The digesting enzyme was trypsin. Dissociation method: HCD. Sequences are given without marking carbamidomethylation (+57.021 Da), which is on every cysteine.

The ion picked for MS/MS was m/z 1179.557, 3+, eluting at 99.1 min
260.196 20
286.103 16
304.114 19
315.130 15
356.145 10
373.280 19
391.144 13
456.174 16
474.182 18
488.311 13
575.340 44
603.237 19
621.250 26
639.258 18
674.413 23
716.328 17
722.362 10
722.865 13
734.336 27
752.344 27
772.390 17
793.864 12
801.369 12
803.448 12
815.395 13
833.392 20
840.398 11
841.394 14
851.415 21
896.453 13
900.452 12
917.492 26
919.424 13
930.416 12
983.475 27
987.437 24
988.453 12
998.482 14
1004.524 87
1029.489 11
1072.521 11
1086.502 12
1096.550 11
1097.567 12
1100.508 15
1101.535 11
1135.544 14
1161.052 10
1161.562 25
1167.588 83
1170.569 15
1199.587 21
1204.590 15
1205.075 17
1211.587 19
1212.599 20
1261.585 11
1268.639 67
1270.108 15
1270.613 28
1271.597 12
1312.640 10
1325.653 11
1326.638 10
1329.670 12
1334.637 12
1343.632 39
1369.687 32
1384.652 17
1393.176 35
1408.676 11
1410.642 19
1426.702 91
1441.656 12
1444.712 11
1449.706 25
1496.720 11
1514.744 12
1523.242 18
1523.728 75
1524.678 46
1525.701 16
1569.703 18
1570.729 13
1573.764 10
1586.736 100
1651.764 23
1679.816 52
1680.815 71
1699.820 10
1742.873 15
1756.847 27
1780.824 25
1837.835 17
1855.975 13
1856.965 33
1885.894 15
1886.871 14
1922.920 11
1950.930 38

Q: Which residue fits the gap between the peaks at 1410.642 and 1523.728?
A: The match is leucine or isoleucine (L/I): gap 113.086, residue mass 113.084.

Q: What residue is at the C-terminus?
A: Residue: lysine (K).

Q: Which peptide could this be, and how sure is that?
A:
1) TSDSTFLVFMSHGIQEGICGTTYSNEVSDILK: almost certain, 99%

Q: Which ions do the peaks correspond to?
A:
* 260.20 = y2+
* 286.10 = b3-H2O+
* 304.11 = b3+
* 315.13 = internal QEG
* 373.28 = y3+
* 391.14 = b4+
* 474.18 = b5-H2O+
* 488.31 = y4+
* 575.34 = y5+
* 621.25 = b6-H2O+
* 639.26 = b6+
* 674.41 = y6+
* 734.34 = b7-H2O+
* 752.34 = b7+
* 793.86 = y14++
* 803.45 = y7+
* 833.39 = b8-H2O+
* 841.39 = y15-H2O++
* 851.42 = b8+
* 917.49 = y8+
* 919.42 = b17++
* 998.48 = b9+
* 1004.52 = y9+
* 1161.05 = y21++
* 1161.56 = y21++ M+1
* 1167.59 = y10+
* 1204.59 = y22++
* 1261.59 = y23-NH3++
* 1268.64 = y11+
* 1270.11 = y23++
* 1270.61 = y23++ M+1
* 1334.64 = y24-H2O++
* 1343.63 = y24++
* 1369.69 = y12+
* 1384.65 = y25-NH3++
* 1393.18 = y25++
* 1408.68 = y13-H2O+
* 1410.64 = b13+
* 1426.70 = y13+
* 1449.71 = y26++
* 1514.74 = y27-NH3++
* 1523.24 = y27++
* 1523.73 = b14+
* 1569.70 = y14-NH3+
* 1573.76 = y28++
* 1586.74 = y14+
* 1651.76 = b15+
* 1699.82 = y15+
* 1756.85 = y16+
* 1780.82 = b16+
* 1837.84 = b17+
* 1885.89 = y17+
* 1922.92 = a18+
* 1950.93 = b18+

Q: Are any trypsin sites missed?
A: Zero.

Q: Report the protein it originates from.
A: Caspase-1 (Casp1, P29452), residues 225 to 256.

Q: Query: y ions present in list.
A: y2, y3, y4, y5, y6, y7, y8, y9, y10, y11, y12, y13, y14, y15, y16, y17, y21, y22, y23, y24, y25, y26, y27 and y28.